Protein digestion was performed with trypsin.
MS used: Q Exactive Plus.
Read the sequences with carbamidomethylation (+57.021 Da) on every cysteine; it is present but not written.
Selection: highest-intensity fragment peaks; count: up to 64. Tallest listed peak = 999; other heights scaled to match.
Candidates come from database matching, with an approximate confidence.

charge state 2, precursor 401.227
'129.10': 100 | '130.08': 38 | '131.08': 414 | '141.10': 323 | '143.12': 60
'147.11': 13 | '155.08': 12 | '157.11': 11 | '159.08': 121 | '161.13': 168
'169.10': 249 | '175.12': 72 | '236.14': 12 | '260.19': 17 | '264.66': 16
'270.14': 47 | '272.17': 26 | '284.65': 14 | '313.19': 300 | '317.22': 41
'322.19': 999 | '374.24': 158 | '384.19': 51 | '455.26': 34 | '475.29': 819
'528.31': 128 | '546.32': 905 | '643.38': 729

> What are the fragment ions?
147.11: y1 +K
475.29: y4 +AEK
546.32: y5 +A
643.38: y6 +P
322.19: y6 2+
159.08: b2 +SA
129.10: y1-H2O
130.08: y1-NH3
528.31: y5-H2O
264.66: y5-H2O 2+
313.19: y6-H2O 2+
131.08: a2
141.10: internal AP-CO
169.10: internal AP

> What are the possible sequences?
{"SAPAAEKK": "very high"}

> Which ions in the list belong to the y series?
y1, y4, y5 and y6.